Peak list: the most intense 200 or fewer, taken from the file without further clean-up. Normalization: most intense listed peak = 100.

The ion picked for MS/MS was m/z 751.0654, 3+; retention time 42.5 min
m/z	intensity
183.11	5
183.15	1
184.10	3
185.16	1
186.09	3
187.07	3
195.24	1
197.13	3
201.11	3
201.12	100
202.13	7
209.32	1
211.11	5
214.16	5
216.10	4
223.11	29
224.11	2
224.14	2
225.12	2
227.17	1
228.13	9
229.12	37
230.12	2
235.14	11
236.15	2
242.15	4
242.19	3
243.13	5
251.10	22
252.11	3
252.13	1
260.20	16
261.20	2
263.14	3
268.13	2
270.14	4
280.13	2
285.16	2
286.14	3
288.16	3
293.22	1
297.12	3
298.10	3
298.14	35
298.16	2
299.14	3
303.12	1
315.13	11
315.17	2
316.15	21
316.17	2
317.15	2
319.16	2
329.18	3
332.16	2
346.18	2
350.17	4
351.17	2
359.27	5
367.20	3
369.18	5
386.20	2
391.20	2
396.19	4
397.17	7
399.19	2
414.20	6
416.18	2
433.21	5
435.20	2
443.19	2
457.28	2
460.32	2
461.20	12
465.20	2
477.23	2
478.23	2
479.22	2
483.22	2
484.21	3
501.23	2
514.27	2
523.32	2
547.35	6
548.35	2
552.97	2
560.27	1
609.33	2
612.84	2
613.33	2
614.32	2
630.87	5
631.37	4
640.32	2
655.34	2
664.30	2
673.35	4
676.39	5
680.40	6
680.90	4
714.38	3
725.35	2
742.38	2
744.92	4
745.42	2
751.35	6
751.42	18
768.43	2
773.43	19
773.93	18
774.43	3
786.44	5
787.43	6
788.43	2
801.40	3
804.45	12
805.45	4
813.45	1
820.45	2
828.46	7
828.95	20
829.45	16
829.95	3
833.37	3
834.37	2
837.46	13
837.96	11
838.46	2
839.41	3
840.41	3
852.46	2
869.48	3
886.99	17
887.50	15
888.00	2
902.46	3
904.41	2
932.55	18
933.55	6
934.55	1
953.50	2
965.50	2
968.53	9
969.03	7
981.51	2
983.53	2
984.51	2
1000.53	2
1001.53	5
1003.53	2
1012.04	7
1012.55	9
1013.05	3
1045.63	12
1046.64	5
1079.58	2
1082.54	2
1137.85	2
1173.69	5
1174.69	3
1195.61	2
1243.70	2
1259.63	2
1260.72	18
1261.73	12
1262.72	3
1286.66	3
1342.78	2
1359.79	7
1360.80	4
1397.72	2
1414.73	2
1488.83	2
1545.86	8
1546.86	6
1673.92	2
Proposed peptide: DLSYVQGEVSQLKQESTVIK
Match confidence: 99%
Error: +0.0 ppm
Intensity explained: 79%
Backbone bonds with an ion: 17 of 19
Protein match: Outer membrane lipoprotein BamD-like domain-containing protein (CT0640, Q8KEP6)
Residues: 15-34
Stretches of unproven order: D1-L2, I19-K20
Labelled peaks: 186.09 internal QG, 187.07 internal GE, 201.12 a2, 202.13 a2 isotope, 211.11 b2-H2O, 214.16 internal QL-CO, 216.10 internal SQ, 223.11 internal SY-CO, 224.11 internal SY-CO isotope, 228.13 internal VQ, 229.12 b2, 230.12 b2 isotope, 235.14 internal YV-CO, 236.15 internal YV-CO isotope, 242.15 internal QL, 242.19 y2-H2O, 251.10 internal SY, 252.11 internal SY isotope, 260.20 y2, 261.20 y2 isotope, 263.14 internal YV, 268.13 internal GEV-H2O, 285.16 internal VQG, 286.14 internal GEV, 288.16 a3, 297.12 internal QGE-H2O, 298.14 b3-H2O, 299.14 b3-H2O isotope, 315.13 internal QGE, 315.17 internal VSQ, 316.15 b3, 317.15 b3 isotope, 329.18 internal SQL, 332.16 internal SYV-H2O, 350.17 internal SYV, 359.27 y3, 386.20 internal KQE, 391.20 internal YVQ, 414.20 internal VQGE, 457.28 internal SQLK, 460.32 y4, 461.20 b4-H2O, 478.23 internal SYVQ, 479.22 b4, 523.32 y9(2+), 547.35 y5, 548.35 y5 isotope, 560.27 b5-H2O, 630.87 y11(2+), 631.37 y11(2+) isotope, 676.39 y6, 680.40 y12(2+), 680.90 y12(2+) isotope, 744.92 y13(2+), 745.42 y13(2+) isotope, 773.43 y14(2+), 773.93 y14(2+) isotope, 774.43 y14(2+) 2nd isotope, 786.44 y7-H2O, 787.43 y7-NH3, 788.43 y7-NH3 isotope, 804.45 y7, 805.45 y7 isotope, 828.46 y15-H2O(2+), 828.95 y15-NH3(2+), 829.45 y15-NH3(2+) isotope, 829.95 y15-NH3(2+) 2nd isotope, 837.46 y15(2+), 837.96 y15(2+) isotope, 838.46 y15(2+) 2nd isotope, 886.99 y16(2+), 887.50 y16(2+) isotope, 888.00 y16(2+) 2nd isotope, 932.55 y8, 933.55 y8 isotope, 934.55 y8 2nd isotope, 968.53 y17(2+), 969.03 y17(2+) isotope, 1003.53 y18-NH3(2+), 1012.04 y18(2+), 1012.55 y18(2+) isotope, 1013.05 y18(2+) 2nd isotope, 1045.63 y9, 1046.64 y9 isotope, 1173.69 y10, 1174.69 y10 isotope, 1243.70 y11-NH3, 1260.72 y11, 1261.73 y11 isotope, 1262.72 y11 2nd isotope, 1359.79 y12, 1360.80 y12 isotope, 1488.83 y13, 1545.86 y14, 1546.86 y14 isotope, 1673.92 y15

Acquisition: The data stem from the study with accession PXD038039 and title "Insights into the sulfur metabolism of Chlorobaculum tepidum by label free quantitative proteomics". organism=Chlorobaculum tepidum TLS. Digestion protease: trypsin. The spectra were recorded with HCD fragmentation.